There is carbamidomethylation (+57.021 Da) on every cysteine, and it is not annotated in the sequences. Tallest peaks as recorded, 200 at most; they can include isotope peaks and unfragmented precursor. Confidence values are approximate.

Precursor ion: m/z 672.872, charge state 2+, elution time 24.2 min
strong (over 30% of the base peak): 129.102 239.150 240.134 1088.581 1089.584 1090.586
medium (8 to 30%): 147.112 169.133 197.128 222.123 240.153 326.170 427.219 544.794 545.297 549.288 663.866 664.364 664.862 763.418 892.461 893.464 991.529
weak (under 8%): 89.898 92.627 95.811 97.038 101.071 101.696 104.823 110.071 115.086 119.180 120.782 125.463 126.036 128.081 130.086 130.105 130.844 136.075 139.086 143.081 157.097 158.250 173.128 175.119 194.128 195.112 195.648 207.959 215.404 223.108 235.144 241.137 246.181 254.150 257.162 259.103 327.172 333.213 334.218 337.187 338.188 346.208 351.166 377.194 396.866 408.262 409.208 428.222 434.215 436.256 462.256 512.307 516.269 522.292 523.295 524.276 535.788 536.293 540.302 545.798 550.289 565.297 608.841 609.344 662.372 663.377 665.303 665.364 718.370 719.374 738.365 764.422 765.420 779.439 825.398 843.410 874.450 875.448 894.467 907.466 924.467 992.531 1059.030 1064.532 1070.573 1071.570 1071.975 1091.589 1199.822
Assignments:
y1 +K	147.112
y2 +V	246.181
y3 +S	333.213
y4 +E	462.256
y5 +S	549.288
y6 +I	662.372
y7 +T	763.418
y8 +E	892.461
y9 +V	991.529
y10 +P	1088.581
y10(2+)	544.794
y11(2+) +K	608.841
b2 +QK	257.162
y1-18	129.102
y1-17	130.086
y8-18	874.450
y10-18	1070.573
y10-18(2+)	535.788
b2-18	239.150
b2-17	240.134
b3-17	337.187
b4-17	436.256
b5-17	565.297
a1	101.071
parent-18(2+)	663.866
parent-17(2+)	664.364
internal PV-28	169.133
internal PV	197.128
internal PVE	326.170
internal PVET	427.219
internal PVETI	540.302
y1-18 M+1	130.105
b2-18 M+1	240.153
b2-17 M+1	241.137
internal PVE M+1	327.172
y3 M+1	334.218
b3-17 M+1	338.188
internal PVET M+1	428.222
y10-18(2+) M+1	536.293
y10(2+) M+1	545.297
y10(2+) M+2	545.798
y5 M+1	550.289
y11(2+) M+1	609.344
y6 M+1	663.377
parent-17(2+) M+1	664.862
parent-17(2+) M+2	665.364
y7 M+1	764.422
y7 M+2	765.420
y8-18 M+1	875.448
y8 M+1	893.464
y8 M+2	894.467
y9 M+1	992.531
y10-18 M+1	1071.570
y10 M+1	1089.584
y10 M+2	1090.586
y10 M+3	1091.589
ID: QKPVETISESVK [high]
Chemical formula: C58H101N15O21; Intensity explained: 86%; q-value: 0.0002; Termini: one end was not made by the enzyme; Order taken from the database: none

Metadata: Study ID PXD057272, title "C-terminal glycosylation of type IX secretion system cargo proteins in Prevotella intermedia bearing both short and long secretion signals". Derived from Prevotella intermedia ATCC 25611 = DSM 20706. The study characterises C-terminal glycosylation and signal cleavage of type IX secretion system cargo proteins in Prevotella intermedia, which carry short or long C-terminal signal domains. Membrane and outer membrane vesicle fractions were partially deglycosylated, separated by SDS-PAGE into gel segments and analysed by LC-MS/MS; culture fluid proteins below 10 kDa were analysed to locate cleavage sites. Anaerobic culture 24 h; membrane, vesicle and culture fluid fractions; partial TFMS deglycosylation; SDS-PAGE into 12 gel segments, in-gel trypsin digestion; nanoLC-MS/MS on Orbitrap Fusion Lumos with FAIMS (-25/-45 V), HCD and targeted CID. Recorded for this sample: strain: ATCC 25611; medium: brain-heart infusion and tryptic soy broth with hemin, vitamin K and cysteine; time: 24 h growth. The protease here was trypsin. MS used: Orbitrap Fusion Lumos.